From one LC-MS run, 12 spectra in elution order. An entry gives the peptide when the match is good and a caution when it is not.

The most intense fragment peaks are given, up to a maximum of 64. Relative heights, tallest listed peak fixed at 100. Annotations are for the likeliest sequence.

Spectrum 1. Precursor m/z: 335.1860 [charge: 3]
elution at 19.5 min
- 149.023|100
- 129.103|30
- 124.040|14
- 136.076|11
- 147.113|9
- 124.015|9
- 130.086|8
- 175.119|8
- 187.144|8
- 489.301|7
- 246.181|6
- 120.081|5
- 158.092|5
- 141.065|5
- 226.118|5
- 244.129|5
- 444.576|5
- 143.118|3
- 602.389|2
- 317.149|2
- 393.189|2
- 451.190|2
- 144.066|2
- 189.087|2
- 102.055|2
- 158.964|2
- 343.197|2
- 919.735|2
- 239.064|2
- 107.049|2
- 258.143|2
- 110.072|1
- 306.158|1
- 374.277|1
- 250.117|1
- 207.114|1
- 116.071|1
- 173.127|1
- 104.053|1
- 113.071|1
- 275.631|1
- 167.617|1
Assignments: 147.113 [y1 +K], 246.181 [y2 +V], 374.277 [y3 +K], 489.301 [y4 +D], 602.389 [y5 +L], 129.103 [y1-H2O], 130.086 [y1-NH3], 158.092 [a2]
Best candidate: NADTLDKVK (90%)

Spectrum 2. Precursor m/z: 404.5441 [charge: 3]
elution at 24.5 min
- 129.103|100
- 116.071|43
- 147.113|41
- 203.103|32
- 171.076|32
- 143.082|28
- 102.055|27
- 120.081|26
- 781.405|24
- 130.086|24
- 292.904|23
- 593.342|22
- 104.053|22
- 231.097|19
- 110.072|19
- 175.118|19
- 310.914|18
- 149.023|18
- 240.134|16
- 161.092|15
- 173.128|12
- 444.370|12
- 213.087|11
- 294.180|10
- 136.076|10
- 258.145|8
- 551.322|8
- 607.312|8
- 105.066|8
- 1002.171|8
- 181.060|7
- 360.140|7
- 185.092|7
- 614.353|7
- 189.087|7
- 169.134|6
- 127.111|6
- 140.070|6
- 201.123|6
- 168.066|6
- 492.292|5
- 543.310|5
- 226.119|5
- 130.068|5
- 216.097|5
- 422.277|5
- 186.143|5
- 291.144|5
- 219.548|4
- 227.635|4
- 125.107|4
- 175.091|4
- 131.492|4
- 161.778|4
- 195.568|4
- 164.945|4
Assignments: 147.113 [y1 +K], 294.180 [y2 +F], 422.277 [y3 +K], 551.322 [y4 +E], 781.405 [y6 +TE], 201.123 [b2 +LS], 129.103 [y1-H2O], 130.086 [y1-NH3], 173.128 [a2], 102.055 [imm E], 120.081 [imm F]
Best candidate: LSTETEEKFK (95%)

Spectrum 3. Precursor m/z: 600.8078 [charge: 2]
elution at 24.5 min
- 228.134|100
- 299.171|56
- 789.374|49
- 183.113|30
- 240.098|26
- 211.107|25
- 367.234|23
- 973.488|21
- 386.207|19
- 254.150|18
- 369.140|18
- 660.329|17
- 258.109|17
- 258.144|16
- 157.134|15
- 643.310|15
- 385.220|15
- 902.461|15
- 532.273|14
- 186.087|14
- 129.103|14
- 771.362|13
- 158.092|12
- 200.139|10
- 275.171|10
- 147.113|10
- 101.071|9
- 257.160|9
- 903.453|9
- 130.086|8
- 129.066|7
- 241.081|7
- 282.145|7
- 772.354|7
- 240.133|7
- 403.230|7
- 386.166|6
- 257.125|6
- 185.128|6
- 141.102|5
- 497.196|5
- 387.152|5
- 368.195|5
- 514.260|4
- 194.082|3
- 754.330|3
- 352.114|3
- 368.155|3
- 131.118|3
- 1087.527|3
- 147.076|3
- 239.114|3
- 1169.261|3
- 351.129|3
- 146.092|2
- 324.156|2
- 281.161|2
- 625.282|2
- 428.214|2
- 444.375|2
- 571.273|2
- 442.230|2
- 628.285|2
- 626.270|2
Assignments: 147.113 [y1 +K], 643.310 [y5], 186.087 [b2 +NA], 299.171 [b3 +I], 129.103 [y1-H2O], 130.086 [y1-NH3], 258.144 [y2-H2O], 281.161 [b3-H2O], 282.145 [b3-NH3], 158.092 [a2]
Best candidate: NAIKMFYGEK (50%)
Likely co-fragmented peptide: LNAIEQEQQK/2 at m/z 600.82, with 228.134 [b2], 275.171 [y2], 403.230 [y3], 532.273 [y4], 660.329 [y5], 789.374 [y6], 902.461 [y7]

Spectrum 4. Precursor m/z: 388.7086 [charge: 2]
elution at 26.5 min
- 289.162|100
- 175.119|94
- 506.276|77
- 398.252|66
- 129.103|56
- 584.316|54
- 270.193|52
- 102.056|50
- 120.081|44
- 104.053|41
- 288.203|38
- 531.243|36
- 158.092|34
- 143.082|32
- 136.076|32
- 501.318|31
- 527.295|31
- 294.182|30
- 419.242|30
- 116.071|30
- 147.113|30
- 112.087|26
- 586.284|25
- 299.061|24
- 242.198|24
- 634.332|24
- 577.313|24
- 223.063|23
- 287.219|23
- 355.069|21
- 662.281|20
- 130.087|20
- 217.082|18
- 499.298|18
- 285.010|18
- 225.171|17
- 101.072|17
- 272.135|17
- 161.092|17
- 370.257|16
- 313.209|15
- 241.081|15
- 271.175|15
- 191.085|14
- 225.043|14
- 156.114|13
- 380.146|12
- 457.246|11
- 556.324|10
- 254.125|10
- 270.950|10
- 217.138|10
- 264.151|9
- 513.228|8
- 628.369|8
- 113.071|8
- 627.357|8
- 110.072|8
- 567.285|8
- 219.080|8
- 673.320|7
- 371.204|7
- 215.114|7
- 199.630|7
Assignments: -
Best candidate: no reliable match
Some peaks fit a peptide that may have been co-isolated: RIQEGASMIR/3 at m/z 387.55, with 175.119 [y1], 270.193 [b2], 288.203 [y2], 398.252 [b3], 419.242 [y3], 506.276 [y4], 527.295 [b4], 577.313 [y5], 584.316 [b5], 634.332 [y6]

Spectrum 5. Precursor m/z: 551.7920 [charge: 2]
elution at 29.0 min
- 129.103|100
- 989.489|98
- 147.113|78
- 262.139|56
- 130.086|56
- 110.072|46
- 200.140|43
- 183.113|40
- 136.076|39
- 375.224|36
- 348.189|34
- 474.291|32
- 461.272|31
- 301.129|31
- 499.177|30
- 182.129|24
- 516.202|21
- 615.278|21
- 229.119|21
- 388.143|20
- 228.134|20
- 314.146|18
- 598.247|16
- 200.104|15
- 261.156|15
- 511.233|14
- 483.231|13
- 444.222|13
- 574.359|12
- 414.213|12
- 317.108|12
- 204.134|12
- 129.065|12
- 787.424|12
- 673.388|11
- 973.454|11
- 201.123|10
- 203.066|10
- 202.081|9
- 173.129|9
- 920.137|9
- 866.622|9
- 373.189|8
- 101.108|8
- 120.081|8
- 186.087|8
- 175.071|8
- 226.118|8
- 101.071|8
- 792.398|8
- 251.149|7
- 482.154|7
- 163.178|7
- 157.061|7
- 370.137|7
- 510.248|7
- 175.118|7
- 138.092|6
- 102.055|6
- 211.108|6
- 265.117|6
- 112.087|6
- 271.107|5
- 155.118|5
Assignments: -
Best candidate: not identified

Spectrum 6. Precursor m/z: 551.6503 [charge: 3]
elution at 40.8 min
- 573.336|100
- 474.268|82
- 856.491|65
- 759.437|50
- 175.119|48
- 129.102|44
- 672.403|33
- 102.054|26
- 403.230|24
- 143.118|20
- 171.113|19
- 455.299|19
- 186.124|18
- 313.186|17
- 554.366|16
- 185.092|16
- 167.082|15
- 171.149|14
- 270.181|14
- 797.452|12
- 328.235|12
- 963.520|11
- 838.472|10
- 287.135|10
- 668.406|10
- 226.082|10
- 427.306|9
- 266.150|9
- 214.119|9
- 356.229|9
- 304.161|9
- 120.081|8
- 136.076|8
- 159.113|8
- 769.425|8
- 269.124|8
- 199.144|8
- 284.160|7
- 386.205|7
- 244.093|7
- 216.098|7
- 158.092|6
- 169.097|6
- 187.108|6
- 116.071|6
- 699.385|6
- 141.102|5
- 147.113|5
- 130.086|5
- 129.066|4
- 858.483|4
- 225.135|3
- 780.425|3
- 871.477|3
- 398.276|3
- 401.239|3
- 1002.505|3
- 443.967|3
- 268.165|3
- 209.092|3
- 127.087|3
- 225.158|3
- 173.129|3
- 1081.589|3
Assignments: 175.119 [y1 +R], 304.161 [y2 +E], 403.230 [y3 +V], 474.268 [y4 +A], 573.336 [y5 +V], 672.403 [y6 +V], 759.437 [y7 +S], 856.491 [y8 +P], 186.124 [b2 +GK], 356.229 [b4 +GI], 455.299 [b5 +V], 554.366 [b6 +V], 668.406 [b7 +N], 797.452 [b8 +E], 158.092 [y1-NH3], 287.135 [y2-NH3], 386.205 [y3-NH3], 838.472 [y8-H2O], 169.097 [b2-NH3], 225.135 [b3-H2O], 780.425 [b8-NH3], 963.520 [b10-H2O], 328.235 [a4], 427.306 [a5], 143.118 [GI-CO internal], 159.113 [SV-CO internal], 167.082 [PS-H2O internal], 171.113 [GI internal], 171.149 [VV-CO internal], 185.092 [PS internal], 187.108 [SV internal], 199.144 [VV internal], 214.119 [VN internal], 216.098 [NE-CO internal], 226.082 [NE-H2O internal], 244.093 [NE internal], 266.150 [PSV-H2O internal], 270.181 [GIV internal], 284.160 [PSV internal], 313.186 [VVN internal], 398.276 [KGIV internal], 102.054 [imm E]
Best candidate: GKGIVVNEPSVVAVER (99%)

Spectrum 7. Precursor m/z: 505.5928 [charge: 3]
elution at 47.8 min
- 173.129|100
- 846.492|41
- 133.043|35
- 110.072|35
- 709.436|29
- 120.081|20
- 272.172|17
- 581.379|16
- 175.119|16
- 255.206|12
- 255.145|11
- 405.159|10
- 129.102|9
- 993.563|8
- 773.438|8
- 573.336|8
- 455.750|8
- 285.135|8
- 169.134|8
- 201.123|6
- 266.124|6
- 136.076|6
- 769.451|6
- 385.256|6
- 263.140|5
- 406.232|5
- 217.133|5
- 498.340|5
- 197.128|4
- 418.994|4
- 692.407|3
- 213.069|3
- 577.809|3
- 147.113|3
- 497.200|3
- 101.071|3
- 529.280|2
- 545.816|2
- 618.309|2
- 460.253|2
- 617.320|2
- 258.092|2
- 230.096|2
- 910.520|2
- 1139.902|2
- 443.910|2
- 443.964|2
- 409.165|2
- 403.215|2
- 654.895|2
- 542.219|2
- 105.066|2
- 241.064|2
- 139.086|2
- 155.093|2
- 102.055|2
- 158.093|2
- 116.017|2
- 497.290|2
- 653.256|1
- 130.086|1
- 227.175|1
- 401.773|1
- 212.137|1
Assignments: 175.119 [y1 +R], 272.172 [y2 +P], 385.256 [y3 +L], 498.340 [y4 +L], 773.438 [y6 +QM(ox)], 455.750 [y7^2 +H], 529.280 [y8^2 +F], 577.809 [y9^2 +P], 201.123 [b2 +SI], 158.093 [y1-NH3], 255.145 [y2-NH3], 581.379 [y5-CH4SO], 709.436 [y6-CH4SO], 846.492 [y7-CH4SO], 993.563 [y8-CH4SO], 545.816 [y9-CH4SO^2], 173.129 [a2], 227.175 [LL internal], 230.096 [C(cam)P-CO internal], 258.092 [C(cam)P internal], 266.124 [HQ internal], 285.135 [FH internal], 405.159 [C(cam)PF internal], 542.219 [C(cam)PFH internal], 101.071 [imm Q], 110.072 [imm H], 120.081 [imm F], 133.043 [imm C(cam)]
Best candidate: SIC(cam)PFHQM(ox)LLPR (99%)

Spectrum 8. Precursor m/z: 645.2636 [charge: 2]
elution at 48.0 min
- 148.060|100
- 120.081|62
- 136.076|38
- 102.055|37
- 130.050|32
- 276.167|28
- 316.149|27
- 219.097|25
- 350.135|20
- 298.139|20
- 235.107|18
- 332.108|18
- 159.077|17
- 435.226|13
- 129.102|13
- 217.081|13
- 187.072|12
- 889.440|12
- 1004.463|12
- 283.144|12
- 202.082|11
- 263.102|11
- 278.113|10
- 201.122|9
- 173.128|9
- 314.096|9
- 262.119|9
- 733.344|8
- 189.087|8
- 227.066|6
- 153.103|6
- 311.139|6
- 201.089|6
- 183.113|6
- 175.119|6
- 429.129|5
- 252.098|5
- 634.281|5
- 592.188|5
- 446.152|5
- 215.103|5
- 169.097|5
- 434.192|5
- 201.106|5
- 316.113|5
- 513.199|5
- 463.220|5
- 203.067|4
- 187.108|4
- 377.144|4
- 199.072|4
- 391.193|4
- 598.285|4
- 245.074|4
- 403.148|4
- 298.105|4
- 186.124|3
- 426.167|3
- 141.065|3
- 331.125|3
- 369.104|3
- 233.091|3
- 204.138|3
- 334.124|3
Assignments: 148.060 [y1 +E], 219.097 [y2 +A], 334.124 [y3 +D], 201.122 [b2 +LS], 316.149 [b3 +D], 463.220 [b4 +F], 130.050 [y1-H2O], 201.089 [y2-H2O], 316.113 [y3-H2O], 183.113 [b2-H2O], 298.139 [b3-H2O], 173.128 [a2], 435.226 [a4], 159.077 [DA-CO internal], 187.072 [DA internal], 189.087 [SE-CO internal], 199.072 [SE-H2O internal], 202.082 [NS internal], 203.067 [SD internal], 217.081 [SE internal], 235.107 [DF-CO internal], 263.102 [DF internal], 278.113 [YN internal], 283.144 [FY-CO internal], 311.139 [FY internal], 314.096 [SED-H2O internal], 331.125 [NSE internal], 332.108 [SED internal], 350.135 [SDF internal], 403.148 [SEDA internal], 426.167 [DFY internal], 446.152 [NSED internal], 513.199 [SDFY internal], 102.055 [imm E], 120.081 [imm F], 136.076 [imm Y]
Best candidate: LSDFYNSEDAE (85%)
Likely co-fragmented peptide: VDFNVPMKDGVVQDDTR/3 at m/z 645.65, with 175.119 [y1], 215.103 [b2], 276.167 [y2], 391.193 [y3], 634.281 [y5], 733.344 [y6], 889.440 [y8], 1004.463 [y9]

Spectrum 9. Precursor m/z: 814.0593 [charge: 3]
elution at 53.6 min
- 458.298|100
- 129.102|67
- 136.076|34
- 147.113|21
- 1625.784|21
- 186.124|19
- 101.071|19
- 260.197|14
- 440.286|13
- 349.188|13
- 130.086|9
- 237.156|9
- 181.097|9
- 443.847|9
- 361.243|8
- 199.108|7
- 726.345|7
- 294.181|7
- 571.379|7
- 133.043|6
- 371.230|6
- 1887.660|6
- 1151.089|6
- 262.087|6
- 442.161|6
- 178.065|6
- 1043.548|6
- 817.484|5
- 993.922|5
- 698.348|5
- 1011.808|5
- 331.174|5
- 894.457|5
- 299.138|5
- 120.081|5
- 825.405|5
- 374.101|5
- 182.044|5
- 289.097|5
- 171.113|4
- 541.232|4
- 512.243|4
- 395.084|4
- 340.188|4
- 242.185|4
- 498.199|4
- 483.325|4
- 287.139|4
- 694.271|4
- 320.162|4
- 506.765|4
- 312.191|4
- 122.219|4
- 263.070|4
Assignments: -
Best candidate: unknown

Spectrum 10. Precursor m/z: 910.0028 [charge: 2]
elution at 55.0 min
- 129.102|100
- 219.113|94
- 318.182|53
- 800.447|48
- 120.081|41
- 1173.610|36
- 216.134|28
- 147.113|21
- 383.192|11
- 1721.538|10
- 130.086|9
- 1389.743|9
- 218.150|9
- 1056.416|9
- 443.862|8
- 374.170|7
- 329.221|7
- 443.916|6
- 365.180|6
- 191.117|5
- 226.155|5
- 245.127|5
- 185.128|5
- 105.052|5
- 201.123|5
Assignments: 147.113 [y1 +K], 218.150 [y2 +A], 800.447 [y8], 219.113 [b2 +FA], 318.182 [b3 +V], 129.102 [y1-H2O], 130.086 [y1-NH3], 201.123 [y2-NH3], 191.117 [a2], 216.134 [SK internal], 226.155 [KP internal], 245.127 [PF internal], 329.221 [LSK internal], 374.170 [PFE internal], 383.192 [EPGV internal], 120.081 [imm F]
Best candidate: FAVLSKPFEPGVELSAK (90%)

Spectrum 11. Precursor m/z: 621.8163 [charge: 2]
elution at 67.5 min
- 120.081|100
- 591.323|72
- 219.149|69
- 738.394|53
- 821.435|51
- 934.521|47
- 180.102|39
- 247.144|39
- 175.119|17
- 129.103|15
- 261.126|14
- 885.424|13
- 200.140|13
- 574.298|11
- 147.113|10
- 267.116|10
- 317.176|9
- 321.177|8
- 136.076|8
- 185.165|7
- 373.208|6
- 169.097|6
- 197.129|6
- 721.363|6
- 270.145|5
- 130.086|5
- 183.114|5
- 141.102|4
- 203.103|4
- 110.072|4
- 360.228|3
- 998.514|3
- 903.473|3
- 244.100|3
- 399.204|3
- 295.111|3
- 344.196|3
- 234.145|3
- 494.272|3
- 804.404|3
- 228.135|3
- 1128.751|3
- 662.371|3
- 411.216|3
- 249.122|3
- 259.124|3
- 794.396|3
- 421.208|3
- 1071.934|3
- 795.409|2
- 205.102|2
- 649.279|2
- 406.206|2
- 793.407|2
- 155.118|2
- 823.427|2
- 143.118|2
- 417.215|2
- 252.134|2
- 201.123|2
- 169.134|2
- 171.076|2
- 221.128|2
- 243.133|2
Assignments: -
Best candidate: not identified

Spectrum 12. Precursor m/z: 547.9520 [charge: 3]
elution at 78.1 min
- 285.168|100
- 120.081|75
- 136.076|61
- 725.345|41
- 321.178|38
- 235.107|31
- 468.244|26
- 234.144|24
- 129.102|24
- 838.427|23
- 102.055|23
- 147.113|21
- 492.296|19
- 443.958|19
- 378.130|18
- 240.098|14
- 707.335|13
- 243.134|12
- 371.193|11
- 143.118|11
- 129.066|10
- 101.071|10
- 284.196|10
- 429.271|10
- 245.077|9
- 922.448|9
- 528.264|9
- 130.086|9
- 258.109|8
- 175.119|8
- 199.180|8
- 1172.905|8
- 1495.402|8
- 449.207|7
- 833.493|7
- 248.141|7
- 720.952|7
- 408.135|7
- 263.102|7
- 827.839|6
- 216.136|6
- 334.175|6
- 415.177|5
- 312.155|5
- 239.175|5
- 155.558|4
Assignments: 147.113 [y1 +K], 234.144 [y2 +S], 321.178 [y3 +S], 468.244 [y4 +F], 725.345 [y6 +EQ], 838.427 [y7 +I], 284.196 [b3 +IGL], 129.102 [y1-H2O], 130.086 [y1-NH3], 216.136 [y2-H2O], 707.335 [y6-H2O], 143.118 [a2], 235.107 [FS internal], 240.098 [EQ-H2O internal], 243.134 [EI internal], 245.077 [DE internal], 258.109 [EQ internal], 334.175 [GLY internal], 371.193 [IEQ internal], 101.071 [imm Q], 102.055 [imm E], 120.081 [imm F], 136.076 [imm Y]
Best candidate: IGLYDEIIEQFSSK (99%)

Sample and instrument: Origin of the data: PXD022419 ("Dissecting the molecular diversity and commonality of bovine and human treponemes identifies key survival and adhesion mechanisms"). The proteins underwent trypsin digestion. These spectra were measured on Q Exactive.